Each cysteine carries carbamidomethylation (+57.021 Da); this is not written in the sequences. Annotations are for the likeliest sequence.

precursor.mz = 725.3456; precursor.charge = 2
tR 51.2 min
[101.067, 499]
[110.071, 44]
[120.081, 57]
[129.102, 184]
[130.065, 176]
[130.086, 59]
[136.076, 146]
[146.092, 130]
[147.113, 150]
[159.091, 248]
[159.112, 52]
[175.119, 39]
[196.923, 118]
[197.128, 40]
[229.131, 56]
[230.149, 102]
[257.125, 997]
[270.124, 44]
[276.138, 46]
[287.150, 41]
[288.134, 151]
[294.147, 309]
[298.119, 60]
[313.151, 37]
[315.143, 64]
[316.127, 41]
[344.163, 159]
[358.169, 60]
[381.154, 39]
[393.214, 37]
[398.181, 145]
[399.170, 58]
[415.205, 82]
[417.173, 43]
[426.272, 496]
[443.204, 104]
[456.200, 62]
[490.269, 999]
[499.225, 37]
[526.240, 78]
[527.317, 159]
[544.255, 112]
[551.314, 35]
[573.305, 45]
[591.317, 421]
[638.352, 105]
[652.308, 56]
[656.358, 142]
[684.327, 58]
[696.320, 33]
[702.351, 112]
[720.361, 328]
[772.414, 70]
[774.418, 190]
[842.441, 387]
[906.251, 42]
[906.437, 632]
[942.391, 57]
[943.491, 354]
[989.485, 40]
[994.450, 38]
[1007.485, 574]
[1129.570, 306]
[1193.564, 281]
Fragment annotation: 147.113 (y1), 294.147 (y2), 393.214 (y3), 490.269 (y4), 591.317 (y5), 720.361 (y6), 906.437 (y7), 1007.485 (y8), 1193.564 (y9), 257.125 (b3), 443.204 (b4), 544.255 (b5), 129.102 (y1-18), 130.086 (y1-17), 230.149 (y2-64), 276.138 (y2-18), 426.272 (y4-64), 527.317 (y5-64), 573.305 (y5-18), 656.358 (y6-64), 702.351 (y6-18), 842.441 (y7-64), 943.491 (y8-64), 989.485 (y8-18), 1129.570 (y9-64), 652.308 (y10-18^2), 526.240 (b5-18), 229.131 (a3), 415.205 (a4), 197.128 (internal-PV), 270.124 (internal-WT-18), 287.150 (internal-QW-28), 288.134 (internal-WT), 298.119 (internal-WE-18), 315.143 (internal-QW), 316.127 (internal-WE), 344.163 (internal-PVM(ox)), 417.173 (internal-TWE), 159.091 (imm W)
Suggested sequence: GAQWTWETPVM(ox)K (99%)
Matched intensity: 79%
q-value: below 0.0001
Organism: Sordaria macrospora
Measured neutral mass: 1448.677 Da
Residues the ladder does not order: G1-Q3

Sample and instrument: Material from Sordaria macrospora was analysed. The sample: strain: R19027 (wild type); genotype: wild type; genome: PRJNA391581; material: mycelium; time: 7 days; medium: BMM liquid medium; method: trypsin digestion, pH 8. enzyme=trypsin.